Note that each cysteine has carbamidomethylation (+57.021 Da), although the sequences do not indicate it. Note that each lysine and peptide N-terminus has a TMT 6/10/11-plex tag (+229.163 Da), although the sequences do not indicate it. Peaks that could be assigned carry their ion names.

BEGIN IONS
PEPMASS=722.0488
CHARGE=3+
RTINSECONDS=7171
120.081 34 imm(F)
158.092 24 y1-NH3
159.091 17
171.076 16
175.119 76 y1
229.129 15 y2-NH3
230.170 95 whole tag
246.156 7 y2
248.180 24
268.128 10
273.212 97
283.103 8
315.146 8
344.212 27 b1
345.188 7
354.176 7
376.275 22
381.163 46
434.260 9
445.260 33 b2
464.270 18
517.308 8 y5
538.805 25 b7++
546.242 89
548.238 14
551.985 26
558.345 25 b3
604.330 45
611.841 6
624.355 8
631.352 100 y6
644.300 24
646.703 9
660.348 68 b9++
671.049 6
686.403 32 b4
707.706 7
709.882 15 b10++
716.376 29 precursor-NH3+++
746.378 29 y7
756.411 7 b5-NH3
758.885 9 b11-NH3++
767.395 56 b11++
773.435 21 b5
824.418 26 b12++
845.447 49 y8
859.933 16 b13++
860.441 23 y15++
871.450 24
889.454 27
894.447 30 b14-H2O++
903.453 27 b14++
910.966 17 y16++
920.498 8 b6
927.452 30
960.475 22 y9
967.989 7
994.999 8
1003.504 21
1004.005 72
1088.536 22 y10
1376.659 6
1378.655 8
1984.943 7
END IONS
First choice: NTLQSFRQDVDNASLAR, 99%
Modified residues: only the fixed ones
Formula: C88[13C]4H151N28[15N]O31
Precursor error: +0.5 ppm
Cleavages seen: 16 of 16
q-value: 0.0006
Protein's organism: Homo sapiens
Observed mass: 2163.125 Da
Residues whose order the peaks leave open: none

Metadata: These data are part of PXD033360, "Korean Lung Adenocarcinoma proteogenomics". Origin (species): Homo sapiens. Recorded for this sample: material: lung tissue; clinical group: never-smoker lung adenocarcinoma without EGFR or ALK alteration; extract: tryptic peptides, high-pH reversed-phase fraction, global proteome; fraction: 12. Proteins were subjected to digestion with trypsin. For these measurements the instrument was Q Exactive and fragmentation was done by HCD.